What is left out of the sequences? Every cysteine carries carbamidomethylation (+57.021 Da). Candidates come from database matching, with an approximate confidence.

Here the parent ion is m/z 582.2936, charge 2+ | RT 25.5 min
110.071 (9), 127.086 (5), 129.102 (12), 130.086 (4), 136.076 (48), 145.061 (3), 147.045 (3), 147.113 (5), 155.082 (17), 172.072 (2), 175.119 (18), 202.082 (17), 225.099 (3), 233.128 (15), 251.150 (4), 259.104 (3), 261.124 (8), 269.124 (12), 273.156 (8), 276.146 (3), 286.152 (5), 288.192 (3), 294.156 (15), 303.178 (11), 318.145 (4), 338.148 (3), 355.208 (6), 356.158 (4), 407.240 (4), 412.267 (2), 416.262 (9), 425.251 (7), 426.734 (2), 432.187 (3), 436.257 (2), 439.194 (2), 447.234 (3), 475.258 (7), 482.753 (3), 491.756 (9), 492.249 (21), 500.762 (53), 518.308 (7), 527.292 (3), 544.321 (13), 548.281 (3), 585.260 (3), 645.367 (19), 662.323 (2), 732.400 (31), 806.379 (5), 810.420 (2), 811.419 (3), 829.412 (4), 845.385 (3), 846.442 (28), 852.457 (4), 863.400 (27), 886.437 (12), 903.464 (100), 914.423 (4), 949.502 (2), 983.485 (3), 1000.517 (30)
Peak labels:
y1+ +R 175.12
y2+ +Q 303.18
y3+ +I 416.26
y4+ +Q 544.32
y5+ +T 645.37
y6+ +S 732.40
y7+ +N 846.44
y8+ +G 903.46
y9+ +P 1000.52
y9++ 500.76
b2+ +YP 261.12
b3+ +G 318.15
b4+ +N 432.19
y2-NH3+ 286.15
y4-NH3+ 527.29
y7-NH3+ 829.41
y8-NH3+ 886.44
y9-NH3+ 983.49
y9-H2O++ 491.76
y9-NH3++ 492.25
a2+ 233.13
internal PG-CO 127.09
internal PG 155.08
internal GN 172.07
internal NS 202.08
internal GNS 259.10
internal PGN 269.12
internal PGNS 356.16
internal PGNSTQ 585.26
imm(Y) 136.08
Likeliest peptide: YPGNSTQIQR (0.99)
Precursor mass error: -0.4 ppm
Intensity explained: 74%
Source protein: Spectrin beta chain, non-erythrocytic 5 (SPTBN5, Q9NRC6)
Species: Homo sapiens
Residues whose order the peaks leave open: none

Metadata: The sample analysed here came from Homo sapiens. Sample details: clinical group: histologically normal; time: adult; material: retina; extract: basic reversed-phase peptide fractionation; method: basic reversed-phase fractionation, LTQ Orbitrap Elite; fraction: 18. Peptides were generated by digestion with trypsin. MS2 fragmentation method: HCD.